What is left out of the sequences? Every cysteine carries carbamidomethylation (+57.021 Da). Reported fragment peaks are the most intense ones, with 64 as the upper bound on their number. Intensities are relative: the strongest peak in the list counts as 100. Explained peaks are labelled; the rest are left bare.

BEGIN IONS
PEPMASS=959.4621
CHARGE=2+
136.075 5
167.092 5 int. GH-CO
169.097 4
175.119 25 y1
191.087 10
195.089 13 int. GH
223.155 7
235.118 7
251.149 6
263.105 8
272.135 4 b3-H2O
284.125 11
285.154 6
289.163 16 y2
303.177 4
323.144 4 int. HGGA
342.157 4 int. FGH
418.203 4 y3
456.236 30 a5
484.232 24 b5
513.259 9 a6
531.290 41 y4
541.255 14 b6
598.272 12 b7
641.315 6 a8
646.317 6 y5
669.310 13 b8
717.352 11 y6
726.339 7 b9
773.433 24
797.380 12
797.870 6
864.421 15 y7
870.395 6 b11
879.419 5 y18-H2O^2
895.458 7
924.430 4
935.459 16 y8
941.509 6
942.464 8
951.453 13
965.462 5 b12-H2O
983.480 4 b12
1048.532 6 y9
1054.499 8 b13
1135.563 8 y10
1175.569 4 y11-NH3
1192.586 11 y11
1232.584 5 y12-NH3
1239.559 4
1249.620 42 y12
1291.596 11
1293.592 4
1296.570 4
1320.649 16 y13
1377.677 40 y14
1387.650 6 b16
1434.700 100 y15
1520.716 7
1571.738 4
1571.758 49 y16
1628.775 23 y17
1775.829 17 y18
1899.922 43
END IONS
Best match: AAFGHGGAGGSLAFADLENR (prob. 99%)
PTMs: none; Calculated mass: 1916.9129 Da; Intensity explained: 74%; Cleavages seen: 18 of 19; From protein: Beta-lactamase (ampC, A0ABY3Z5A0); Position in protein: 341-360; Species: Streptomyces rimosus

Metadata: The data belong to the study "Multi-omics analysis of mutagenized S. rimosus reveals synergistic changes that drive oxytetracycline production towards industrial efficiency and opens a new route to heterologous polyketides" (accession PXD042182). Species of origin: Streptomyces rimosus subsp. rimosus. Recorded for this sample: material: cells. Digestion was done with trypsin. The instrument was Q Exactive HF. Fragment peaks have been charge-reduced to 1+ wherever their charge could be determined.